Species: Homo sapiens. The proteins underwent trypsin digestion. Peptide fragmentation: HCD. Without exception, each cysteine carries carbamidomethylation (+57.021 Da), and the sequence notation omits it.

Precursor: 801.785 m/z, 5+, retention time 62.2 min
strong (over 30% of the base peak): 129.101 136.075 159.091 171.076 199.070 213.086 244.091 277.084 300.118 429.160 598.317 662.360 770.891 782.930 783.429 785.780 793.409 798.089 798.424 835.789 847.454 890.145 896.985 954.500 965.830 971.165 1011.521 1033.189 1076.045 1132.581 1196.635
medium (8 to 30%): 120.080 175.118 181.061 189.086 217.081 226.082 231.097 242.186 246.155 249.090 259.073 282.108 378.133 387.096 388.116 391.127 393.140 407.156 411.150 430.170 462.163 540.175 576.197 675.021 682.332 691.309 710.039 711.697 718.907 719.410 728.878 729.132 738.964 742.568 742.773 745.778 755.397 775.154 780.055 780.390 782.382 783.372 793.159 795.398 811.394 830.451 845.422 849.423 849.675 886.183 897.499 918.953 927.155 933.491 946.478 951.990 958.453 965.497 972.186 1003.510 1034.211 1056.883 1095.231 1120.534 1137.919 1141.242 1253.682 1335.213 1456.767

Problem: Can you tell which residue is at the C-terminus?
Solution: R, arginine.

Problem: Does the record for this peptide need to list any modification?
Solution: Yes, list oxidation on M5.

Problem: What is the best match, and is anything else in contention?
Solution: ESTEM[Oxidation]ENAWNEYLKLENDVEQLKQTLQEQHRR
Match confidence: almost certain, 99%

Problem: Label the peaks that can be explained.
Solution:
136.075  imm(Y)
159.091  imm(W)
175.118  y1
189.086  a2
199.070  b2-H2O
213.086  int(TE-H2O)
217.081  b2
226.082  int(EN-H2O)
231.097  int(TE)
242.186  int(LK)
244.091  int(EN)
249.090  int(EM[Oxidation]-CO)
259.073  int(EM[Oxidation]-H2O)
277.084  int(EM[Oxidation])
300.118  b3-H2O
378.133  int(TEM[Oxidation])
391.127  int(M[Oxidation]EN)
407.156  int(NEY)
429.160  b4-H2O
430.170  int(WNE)
462.163  int(M[Oxidation]ENA)
576.197  b5-H2O
598.317  y9(2+)
662.360  y10(2+)
718.907  y11(2+)
719.410  y11(2+) iso1
755.397  y18(3+)
782.930  y12(2+)
783.429  y12(2+) iso1
798.089  y19(3+)
798.424  y19(3+) iso1
835.789  y20(3+)
847.454  y13(2+)
890.145  y21(3+)
896.985  y14(2+)
954.500  y15(2+)
971.165  y23(3+)
1011.521  y16(2+)
1033.189  y24(3+)
1056.883  y25(3+)
1076.045  y17(2+)
1132.581  y18(2+)
1137.919  y27(3+)
1196.635  y19(2+)